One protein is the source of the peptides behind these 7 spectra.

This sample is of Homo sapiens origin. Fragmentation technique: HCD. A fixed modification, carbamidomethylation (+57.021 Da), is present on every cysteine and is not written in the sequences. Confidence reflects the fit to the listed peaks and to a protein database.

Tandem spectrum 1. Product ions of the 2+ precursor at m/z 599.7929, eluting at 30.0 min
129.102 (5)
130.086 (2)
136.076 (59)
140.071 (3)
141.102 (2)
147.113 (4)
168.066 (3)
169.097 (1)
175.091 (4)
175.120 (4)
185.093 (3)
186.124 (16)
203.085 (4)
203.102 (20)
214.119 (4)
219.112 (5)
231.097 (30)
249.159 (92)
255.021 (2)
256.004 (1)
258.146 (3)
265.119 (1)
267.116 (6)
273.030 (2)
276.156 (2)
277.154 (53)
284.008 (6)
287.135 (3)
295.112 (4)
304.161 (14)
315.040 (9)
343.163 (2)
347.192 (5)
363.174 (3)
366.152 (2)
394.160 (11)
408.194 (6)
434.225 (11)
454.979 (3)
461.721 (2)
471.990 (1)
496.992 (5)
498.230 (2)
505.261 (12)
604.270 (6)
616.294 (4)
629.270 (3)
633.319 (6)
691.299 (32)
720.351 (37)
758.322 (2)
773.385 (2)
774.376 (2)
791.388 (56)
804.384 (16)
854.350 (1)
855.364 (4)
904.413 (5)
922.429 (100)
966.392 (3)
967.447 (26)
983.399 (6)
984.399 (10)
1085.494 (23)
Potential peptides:
* IYMASQASAEK | very strong
Explained peaks: 129.102 [y1-H2O]; 130.086 [y1-NH3]; 136.076 [imm Y]; 147.113 [y1]; 175.091 [internal MA-CO]; 203.085 [internal MA]; 249.159 [a2]; 258.146 [y2-H2O]; 267.116 [internal YM-CO]; 276.156 [y2]; 277.154 [b2]; 287.135 [internal ASQ]; 295.112 [internal YM]; 347.192 [y3]; 408.194 [b3]; 434.225 [y4]; 461.721 [y9^2]; 505.261 [y5]; 616.294 [y6-NH3]; 633.319 [y6]; 720.351 [y7]; 773.385 [y8-H2O]; 791.388 [y8]; 904.413 [y9-H2O]; 922.429 [y9]; 1085.494 [y10]

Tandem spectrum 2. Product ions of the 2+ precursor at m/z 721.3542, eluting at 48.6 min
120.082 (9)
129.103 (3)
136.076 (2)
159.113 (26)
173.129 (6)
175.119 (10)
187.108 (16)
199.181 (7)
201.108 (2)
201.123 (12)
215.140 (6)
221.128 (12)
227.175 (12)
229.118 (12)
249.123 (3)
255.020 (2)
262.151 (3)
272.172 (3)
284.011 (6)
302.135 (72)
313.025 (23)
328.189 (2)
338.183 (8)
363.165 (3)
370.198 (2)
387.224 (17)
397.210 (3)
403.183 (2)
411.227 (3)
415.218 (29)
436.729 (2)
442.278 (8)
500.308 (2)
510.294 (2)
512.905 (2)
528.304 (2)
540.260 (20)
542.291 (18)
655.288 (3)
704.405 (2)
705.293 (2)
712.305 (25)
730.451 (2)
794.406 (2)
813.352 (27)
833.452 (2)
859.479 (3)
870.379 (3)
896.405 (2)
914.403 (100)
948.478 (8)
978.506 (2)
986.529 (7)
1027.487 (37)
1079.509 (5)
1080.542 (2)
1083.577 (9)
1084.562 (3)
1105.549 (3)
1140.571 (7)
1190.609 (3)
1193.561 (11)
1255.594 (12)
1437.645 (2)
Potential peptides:
* SVDLITTGDFMSR | very strong
Explained peaks: 120.082 [imm F]; 159.113 [a2]; 175.119 [y1]; 187.108 [b2]; 199.181 [internal LI-CO]; 201.123 [internal DL-CO]; 215.140 [internal IT]; 227.175 [internal LI]; 229.118 [internal DL]; 262.151 [y2]; 302.135 [b3]; 328.189 [internal VDL]; 387.224 [a4]; 397.210 [b4-H2O]; 415.218 [b4]; 500.308 [a5]; 510.294 [b5-H2O]; 528.304 [b5]; 540.260 [y4]; 655.288 [y5]; 712.305 [y6]; 813.352 [y7]; 914.403 [y8]; 1027.487 [y9]; 1140.571 [y10]; 1255.594 [y11]

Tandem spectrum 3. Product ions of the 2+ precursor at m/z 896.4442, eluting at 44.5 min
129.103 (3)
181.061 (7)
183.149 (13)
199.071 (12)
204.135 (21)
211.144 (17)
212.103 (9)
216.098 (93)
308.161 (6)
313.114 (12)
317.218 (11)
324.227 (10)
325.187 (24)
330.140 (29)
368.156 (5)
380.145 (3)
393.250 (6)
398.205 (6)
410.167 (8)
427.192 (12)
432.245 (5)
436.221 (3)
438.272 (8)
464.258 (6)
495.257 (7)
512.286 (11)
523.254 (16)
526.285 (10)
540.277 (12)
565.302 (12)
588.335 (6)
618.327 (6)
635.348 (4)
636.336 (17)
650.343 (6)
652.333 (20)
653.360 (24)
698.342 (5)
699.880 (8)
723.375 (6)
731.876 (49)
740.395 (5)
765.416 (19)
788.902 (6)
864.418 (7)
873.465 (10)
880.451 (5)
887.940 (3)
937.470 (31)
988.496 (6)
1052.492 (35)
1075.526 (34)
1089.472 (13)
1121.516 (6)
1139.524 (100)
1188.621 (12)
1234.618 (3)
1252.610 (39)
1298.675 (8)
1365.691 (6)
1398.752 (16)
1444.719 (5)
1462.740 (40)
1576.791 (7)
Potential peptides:
* SQNPLLSDGDLSTM[+15.9949]IGK | very strong
Explained peaks: 129.103 [y1-H2O]; 183.149 [internal PL-CO]; 199.071 [b2-NH3]; 204.135 [y2]; 211.144 [internal PL]; 212.103 [internal NP]; 216.098 [b2]; 313.114 [b3-NH3]; 317.218 [y3]; 324.227 [internal PLL]; 325.187 [internal NPL]; 330.140 [b3]; 410.167 [b4-NH3]; 427.192 [b4]; 438.272 [internal NPLL]; 464.258 [y4]; 512.286 [a5]; 523.254 [b5-NH3]; 526.285 [internal PLLSD]; 540.277 [b5]; 565.302 [y5]; 588.335 [y6-CH4SO]; 635.348 [b6-H2O]; 636.336 [b6-NH3]; 652.333 [y6]; 653.360 [b6]; 699.880 [y14-CH4SO^2]; 723.375 [b7-NH3]; 731.876 [y14^2]; 740.395 [b7]; 765.416 [y7]; 788.902 [y15^2]; 873.465 [y9-CH4SO]; 880.451 [y8]; 937.470 [y9]; 988.496 [y10-CH4SO]; 1052.492 [y10]; 1075.526 [y11-CH4SO]; 1121.516 [y11-H2O]; 1139.524 [y11]; 1252.610 [y12]; 1365.691 [y13]; 1398.752 [y14-CH4SO]; 1462.740 [y14]; 1576.791 [y15]

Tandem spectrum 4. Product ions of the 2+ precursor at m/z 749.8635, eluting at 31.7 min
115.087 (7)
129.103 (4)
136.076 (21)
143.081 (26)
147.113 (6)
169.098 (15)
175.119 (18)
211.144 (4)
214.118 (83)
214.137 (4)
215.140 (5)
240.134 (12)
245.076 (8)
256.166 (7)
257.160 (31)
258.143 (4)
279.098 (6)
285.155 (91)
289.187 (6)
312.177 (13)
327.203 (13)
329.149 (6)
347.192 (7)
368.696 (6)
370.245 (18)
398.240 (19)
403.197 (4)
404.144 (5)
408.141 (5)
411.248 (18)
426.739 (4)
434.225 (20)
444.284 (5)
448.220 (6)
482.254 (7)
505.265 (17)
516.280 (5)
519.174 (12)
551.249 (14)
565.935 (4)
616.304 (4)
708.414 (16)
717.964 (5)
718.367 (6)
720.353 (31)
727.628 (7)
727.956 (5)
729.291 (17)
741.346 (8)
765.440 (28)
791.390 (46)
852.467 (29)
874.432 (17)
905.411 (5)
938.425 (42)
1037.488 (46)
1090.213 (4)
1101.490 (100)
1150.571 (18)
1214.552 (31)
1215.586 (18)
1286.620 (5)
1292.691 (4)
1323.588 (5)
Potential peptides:
* AAAAIYM[+15.9949]ASQASAEK | very strong
Explained peaks: 115.087 [a2]; 129.103 [y1-H2O]; 136.076 [imm Y]; 143.081 [b2]; 147.113 [y1]; 214.118 [b3]; 256.166 [internal AAI]; 257.160 [a4]; 258.143 [y2-H2O]; 285.155 [b4]; 327.203 [internal AAAI]; 347.192 [y3]; 370.245 [a5]; 398.240 [b5]; 434.225 [y4]; 505.265 [y5]; 551.249 [y10^2]; 720.353 [y7]; 741.346 [prec-NH3^2]; 791.390 [y8]; 874.432 [y9-CH4SO]; 938.425 [y9]; 1037.488 [y10-CH4SO]; 1101.490 [y10]; 1150.571 [y11-CH4SO]

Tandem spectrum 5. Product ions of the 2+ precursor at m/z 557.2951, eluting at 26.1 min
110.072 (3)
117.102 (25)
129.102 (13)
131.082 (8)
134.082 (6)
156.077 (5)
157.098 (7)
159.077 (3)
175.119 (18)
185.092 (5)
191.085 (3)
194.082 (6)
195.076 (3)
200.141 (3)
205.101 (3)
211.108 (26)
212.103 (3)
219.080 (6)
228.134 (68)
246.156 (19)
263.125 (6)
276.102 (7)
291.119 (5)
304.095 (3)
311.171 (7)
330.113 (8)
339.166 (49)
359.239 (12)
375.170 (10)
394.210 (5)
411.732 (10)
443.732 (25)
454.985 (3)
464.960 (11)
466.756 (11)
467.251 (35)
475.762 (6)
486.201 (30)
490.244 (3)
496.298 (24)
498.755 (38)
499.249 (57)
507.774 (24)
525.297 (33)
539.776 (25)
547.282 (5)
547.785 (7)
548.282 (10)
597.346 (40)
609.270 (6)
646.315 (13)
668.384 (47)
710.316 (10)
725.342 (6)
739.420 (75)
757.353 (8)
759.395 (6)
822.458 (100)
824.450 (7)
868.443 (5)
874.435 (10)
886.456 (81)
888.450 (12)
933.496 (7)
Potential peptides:
* VQM[+15.9949]AATHIAR | very strong
Explained peaks: 110.072 [imm H]; 175.119 [y1]; 191.085 [internal M[+15.9949]A-CO]; 200.141 [a2]; 211.108 [b2-NH3]; 219.080 [internal M[+15.9949]A]; 228.134 [b2]; 246.156 [y2]; 276.102 [internal QM[+15.9949]]; 311.171 [b3-CH4SO]; 359.239 [y3]; 375.170 [b3]; 411.732 [y8-CH4SO^2]; 443.732 [y8^2]; 496.298 [y4]; 498.755 [y9-H2O^2]; 499.249 [y9-NH3^2]; 525.297 [prec-CH4SO^2]; 597.346 [y5]; 668.384 [y6]; 739.420 [y7]; 822.458 [y8-CH4SO]; 868.443 [b8]; 886.456 [y8]

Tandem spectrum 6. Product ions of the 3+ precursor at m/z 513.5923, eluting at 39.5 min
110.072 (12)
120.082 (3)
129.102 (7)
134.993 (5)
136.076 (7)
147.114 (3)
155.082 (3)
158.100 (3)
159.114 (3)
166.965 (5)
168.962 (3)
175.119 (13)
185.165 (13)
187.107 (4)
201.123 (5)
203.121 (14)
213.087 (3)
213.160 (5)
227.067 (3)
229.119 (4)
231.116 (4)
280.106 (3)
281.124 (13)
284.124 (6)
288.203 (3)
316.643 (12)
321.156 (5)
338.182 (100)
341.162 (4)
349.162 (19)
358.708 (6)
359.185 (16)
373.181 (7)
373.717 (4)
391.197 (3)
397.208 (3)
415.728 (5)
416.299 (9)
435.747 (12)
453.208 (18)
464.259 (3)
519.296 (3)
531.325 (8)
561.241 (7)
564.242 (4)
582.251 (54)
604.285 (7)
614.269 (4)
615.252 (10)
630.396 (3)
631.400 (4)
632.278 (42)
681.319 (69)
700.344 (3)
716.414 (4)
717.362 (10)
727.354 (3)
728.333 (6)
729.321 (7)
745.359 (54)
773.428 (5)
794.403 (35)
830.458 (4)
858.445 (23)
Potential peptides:
* PNHPDAILVEDYR | very strong
Explained peaks: 110.072 [imm H]; 136.076 [imm Y]; 175.119 [y1]; 185.165 [internal LV-CO]; 201.123 [internal VE-CO]; 213.087 [internal PD]; 213.160 [internal LV]; 229.119 [internal VE]; 281.124 [b5^2]; 284.124 [internal PDA]; 316.643 [b6^2]; 321.156 [y2-NH3]; 338.182 [y2]; 341.162 [y5^2]; 349.162 [b3]; 373.181 [b7^2]; 397.208 [internal PDAI]; 453.208 [y3]; 561.241 [b5]; 564.242 [y4-H2O]; 582.251 [y4]; 604.285 [a6]; 614.269 [b6-H2O]; 615.252 [b6-NH3]; 632.278 [b6]; 681.319 [y5]; 717.362 [a7]; 727.354 [b7-H2O]; 728.333 [b7-NH3]; 745.359 [b7]; 794.403 [y6]; 858.445 [b8]

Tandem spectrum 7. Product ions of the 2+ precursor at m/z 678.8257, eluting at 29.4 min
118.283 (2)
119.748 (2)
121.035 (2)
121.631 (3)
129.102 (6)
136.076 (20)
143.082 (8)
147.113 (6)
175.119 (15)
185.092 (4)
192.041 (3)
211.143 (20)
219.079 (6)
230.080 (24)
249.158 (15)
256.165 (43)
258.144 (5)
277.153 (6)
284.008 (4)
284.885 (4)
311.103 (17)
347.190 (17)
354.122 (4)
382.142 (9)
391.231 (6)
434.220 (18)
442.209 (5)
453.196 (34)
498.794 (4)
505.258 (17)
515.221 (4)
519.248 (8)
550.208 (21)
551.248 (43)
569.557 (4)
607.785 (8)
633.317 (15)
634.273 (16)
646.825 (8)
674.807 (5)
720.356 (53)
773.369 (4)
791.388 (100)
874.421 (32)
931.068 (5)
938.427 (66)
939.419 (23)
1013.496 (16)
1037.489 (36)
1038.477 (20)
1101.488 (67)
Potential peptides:
* AAIYM[+15.9949]ASQASAEK | very strong
Explained peaks: 129.102 [y1-H2O]; 136.076 [imm Y]; 143.082 [b2]; 147.113 [y1]; 219.079 [internal M[+15.9949]A]; 249.158 [internal IY-CO]; 256.165 [b3]; 258.144 [y2-H2O]; 277.153 [internal IY]; 311.103 [internal YM[+15.9949]]; 347.190 [y3]; 382.142 [internal YM[+15.9949]A]; 434.220 [y4]; 505.258 [y5]; 519.248 [y10-CH4SO^2]; 551.248 [y10^2]; 607.785 [y11^2]; 633.317 [y6]; 646.825 [prec-CH4SO^2]; 720.356 [y7]; 773.369 [y8-H2O]; 791.388 [y8]; 874.421 [y9-CH4SO]; 938.427 [y9]; 1037.489 [y10-CH4SO]; 1101.488 [y10]

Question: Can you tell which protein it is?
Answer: Transcription initiation factor IIB (GTF2B, Q00403).

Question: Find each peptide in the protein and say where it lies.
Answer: PNHPDAILVEDYR (16-28), SQNPLLSDGDLSTMIGK (70-86), SVDLITTGDFMSR (205-217), VQMAATHIAR (228-237), AAAAIYMASQASAEK (254-268), AAIYMASQASAEK (256-268), IYMASQASAEK (258-268).

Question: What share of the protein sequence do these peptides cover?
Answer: 22% of the protein: 68 of 316 residues.